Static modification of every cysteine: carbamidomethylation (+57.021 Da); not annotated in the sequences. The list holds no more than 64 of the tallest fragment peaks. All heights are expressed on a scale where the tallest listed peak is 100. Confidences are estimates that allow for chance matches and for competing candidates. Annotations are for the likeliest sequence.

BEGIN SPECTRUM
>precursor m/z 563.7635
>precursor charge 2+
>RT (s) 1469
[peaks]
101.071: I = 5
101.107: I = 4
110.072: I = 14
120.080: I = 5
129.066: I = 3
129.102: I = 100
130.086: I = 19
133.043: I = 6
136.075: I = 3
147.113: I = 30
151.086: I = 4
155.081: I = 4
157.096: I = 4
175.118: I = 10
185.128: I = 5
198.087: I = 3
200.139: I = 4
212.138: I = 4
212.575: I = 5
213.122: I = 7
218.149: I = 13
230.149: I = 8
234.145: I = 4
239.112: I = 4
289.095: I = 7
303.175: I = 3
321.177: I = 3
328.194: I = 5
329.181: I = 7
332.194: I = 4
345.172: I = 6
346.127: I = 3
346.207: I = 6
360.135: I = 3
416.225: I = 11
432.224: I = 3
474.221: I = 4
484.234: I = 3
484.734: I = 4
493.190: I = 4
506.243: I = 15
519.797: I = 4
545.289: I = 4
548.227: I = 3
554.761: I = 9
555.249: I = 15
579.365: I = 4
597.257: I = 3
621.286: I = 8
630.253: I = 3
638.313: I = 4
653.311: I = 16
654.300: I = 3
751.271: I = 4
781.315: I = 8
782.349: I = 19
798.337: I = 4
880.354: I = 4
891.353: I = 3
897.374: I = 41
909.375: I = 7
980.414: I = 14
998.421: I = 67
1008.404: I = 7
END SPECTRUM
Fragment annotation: y1 +K at 147.11 | y2 +A at 218.15 | y3 +Q at 346.21 | y4 +C at 506.24 | y5 +F at 653.31 | y6 +E at 782.35 | y7 +D at 897.37 | y8 +T at 998.42 | b2 +KT at 230.15 | b3 +D at 345.17 | b4 +E at 474.22 | b5 +F at 621.29 | b6 +C at 781.32 | b7 +Q at 909.38 | b8 +A at 980.41 | y1-H2O at 129.10 | y1-NH3 at 130.09 | y2-H2O at 200.14 | y3-H2O at 328.19 | y3-NH3 at 329.18 | y7-NH3 at 880.35 | b2-H2O at 212.14 | b2-NH3 at 213.12 | b7-H2O at 891.35 | a1 at 101.11 | parent-H2O++ at 554.76 | parent-NH3++ at 555.25 | int(CQ) at 289.10 | int(CQA) at 360.14 | int(TDEF) at 493.19 | immonium Q at 101.07 | immonium F at 120.08 | immonium C(cam) at 133.04
Candidates:
* KTDEFCQAK, near certain, 99%
Molecular formula: C47H75N13O17S | Theoretical neutral mass: 1125.5125 Da | Matched intensity: 77% | Bond coverage: 8 of 8 | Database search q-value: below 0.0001 | Protein: LEM domain-containing protein 2 (Lemd2, Q6DVA0) | Location: 264-272 | Residues whose order the peaks leave open: none

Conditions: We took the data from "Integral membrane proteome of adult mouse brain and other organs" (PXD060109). The sample derives from Mus musculus. Recorded for this sample: genotype: wild type; material: bladder; extract: integral membrane fraction (carbonate-extracted); time: adult. The proteins were cleaved with trypsin.